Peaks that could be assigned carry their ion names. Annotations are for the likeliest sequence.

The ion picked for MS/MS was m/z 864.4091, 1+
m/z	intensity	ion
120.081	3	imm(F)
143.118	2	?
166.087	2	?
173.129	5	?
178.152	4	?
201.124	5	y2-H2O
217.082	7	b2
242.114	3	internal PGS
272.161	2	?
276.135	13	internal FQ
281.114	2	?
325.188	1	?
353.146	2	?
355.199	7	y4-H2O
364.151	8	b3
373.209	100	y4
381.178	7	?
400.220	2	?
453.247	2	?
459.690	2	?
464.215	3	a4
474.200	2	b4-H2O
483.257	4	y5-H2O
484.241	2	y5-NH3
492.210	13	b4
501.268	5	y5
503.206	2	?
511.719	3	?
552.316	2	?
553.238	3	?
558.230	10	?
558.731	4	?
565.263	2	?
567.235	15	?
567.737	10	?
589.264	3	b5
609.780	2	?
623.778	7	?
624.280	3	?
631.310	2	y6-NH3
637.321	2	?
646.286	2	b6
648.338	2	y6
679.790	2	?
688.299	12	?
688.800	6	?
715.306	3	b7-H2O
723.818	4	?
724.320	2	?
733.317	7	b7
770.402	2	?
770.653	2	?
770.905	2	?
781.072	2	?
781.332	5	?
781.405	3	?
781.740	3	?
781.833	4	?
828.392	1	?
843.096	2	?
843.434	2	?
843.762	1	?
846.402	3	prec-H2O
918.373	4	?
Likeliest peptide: SEFQPGSI, very high
Mods: none
Formula: C38H57N9O14
Calculated mass: 863.4025 Da
Mass error: -0.8 ppm
Cleavages seen: 6 of 7
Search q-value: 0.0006
Source protein: Storkhead-box protein 1 (STOX1, Q6ZVD7)
Position in protein: 440-447
Protein's organism: Homo sapiens
Order not fixed by the main ion series: S1-E2

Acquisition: Sample origin: Homo sapiens. The sample: strain: ECN90 beta-cell line; material: pancreatic beta cells; treatment: interferon-alpha; fraction: odd HPLC fractions pool. Enzyme field: none; sample not digested. These spectra were measured on Q Exactive HF.